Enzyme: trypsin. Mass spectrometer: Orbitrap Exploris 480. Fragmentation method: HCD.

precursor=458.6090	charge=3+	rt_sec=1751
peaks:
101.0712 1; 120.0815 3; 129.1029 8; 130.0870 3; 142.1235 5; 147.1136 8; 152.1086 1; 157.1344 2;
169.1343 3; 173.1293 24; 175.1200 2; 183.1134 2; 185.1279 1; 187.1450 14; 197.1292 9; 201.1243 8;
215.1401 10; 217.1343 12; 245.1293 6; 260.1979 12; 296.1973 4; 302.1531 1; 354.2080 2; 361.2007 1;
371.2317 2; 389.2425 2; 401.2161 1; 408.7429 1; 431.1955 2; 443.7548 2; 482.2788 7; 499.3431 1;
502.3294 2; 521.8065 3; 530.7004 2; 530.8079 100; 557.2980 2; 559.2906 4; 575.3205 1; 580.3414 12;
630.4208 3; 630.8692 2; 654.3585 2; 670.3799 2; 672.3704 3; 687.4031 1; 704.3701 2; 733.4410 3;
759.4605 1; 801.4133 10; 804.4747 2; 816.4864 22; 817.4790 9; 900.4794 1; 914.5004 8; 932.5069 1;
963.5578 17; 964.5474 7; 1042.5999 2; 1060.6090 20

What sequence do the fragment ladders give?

Precursor neutral mass is 1372.805 Da (m/z 458.6090, charge state 3+).

y series from the C-terminal end, starting value H2O + H+ (19.018):
y1 147.1136: +128.0958 = K
y2 260.1979: +113.0843 = L/I
y3 389.2425: +129.0446 = E
y4 502.3294: +113.0869 = L/I
y5 630.4208: +128.0914 = K
y6 759.4605: +129.0397 = E
y7 816.4864: +57.0259 = G
y8 963.5578: +147.0714 = F
y9 1060.6090: +97.0512 = P
Interval from the last y ion to the full peptide (MH+): 313.20 = residues left unassigned

Result: [313.20]PFGEKLELK, incomplete where a mass is shown. I and L are not distinguished.

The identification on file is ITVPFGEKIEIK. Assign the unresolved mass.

The gap of 313.20 is ITV, calculated 313.200.
The peptide's calculated mass is 1372.797 Da.

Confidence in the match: very strong, 99%
Fragment ions:
imm. F	120.0815
y1-H2O	129.1029
y1-NH3	130.0870
y1	147.1136
internal TV-CO	173.1293
internal TV-H2O	183.1134
a2	187.1450
b2-H2O	197.1292
internal TV	201.1243
b2	215.1401
internal PF-CO	217.1343
internal PF	245.1293
y2	260.1979
b3-H2O	296.1973
internal PFG	302.1531
y9^3	354.2080
y3-H2O	371.2317
y3	389.2425
y7^2	408.7429
internal PFGE	431.1955
y8^2	482.2788
y4	502.3294
y9-H2O^2	521.8065
y9^2	530.8079
internal PFGEK	559.2906
y10^2	580.3414
y5	630.4208
y11^2	630.8692
internal PFGEKI	672.3704
y6	759.4605
y7	816.4864
y8	963.5578
y9-H2O	1042.5999
y9	1060.6090